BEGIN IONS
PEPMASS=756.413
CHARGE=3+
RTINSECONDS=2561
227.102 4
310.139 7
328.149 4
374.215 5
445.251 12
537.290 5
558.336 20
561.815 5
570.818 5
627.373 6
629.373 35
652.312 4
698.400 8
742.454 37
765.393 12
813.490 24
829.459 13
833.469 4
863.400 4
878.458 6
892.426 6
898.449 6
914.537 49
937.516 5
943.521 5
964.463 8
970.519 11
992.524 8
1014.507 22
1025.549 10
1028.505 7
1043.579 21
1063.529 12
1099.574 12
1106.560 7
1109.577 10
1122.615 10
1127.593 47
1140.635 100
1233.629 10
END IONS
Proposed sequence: LVTDKADVDGLPETALALAAQR - 90%
Mods: none; From protein: oligopeptidase A (PPAR00522_LOCUS4570, A0A7S0UST3); Protein positions: 265-286; Precursor neutral mass: 2266.217 Da; Residues the ladder does not order: L1-G10, A20-R22
Peak labels: 374.22 y3, 445.25 y4, 558.34 y5, 629.37 y6, 742.45 y7, 813.49 y8, 914.54 y9, 1043.58 y10, 1140.64 y11, 570.82 y11 2+, 627.37 y12 2+, 1014.51 b10, 1127.59 b11, 1122.62 y11-H2O, 561.82 y11-H2O 2+, 1109.58 b11-H2O, 227.10 internal PE, 310.14 internal PET-H2O, 328.15 internal PET

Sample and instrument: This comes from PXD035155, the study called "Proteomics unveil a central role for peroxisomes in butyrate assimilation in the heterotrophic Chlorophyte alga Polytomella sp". Derived from Polytomella sp. SAG 198.80. Sample details: strain: SAG 198.80; material: cells; medium: HBP medium with butyrate (1 gC/L); time: exponential growth phase. Proteolytic enzyme: trypsin. The instrument used was Q Exactive HF.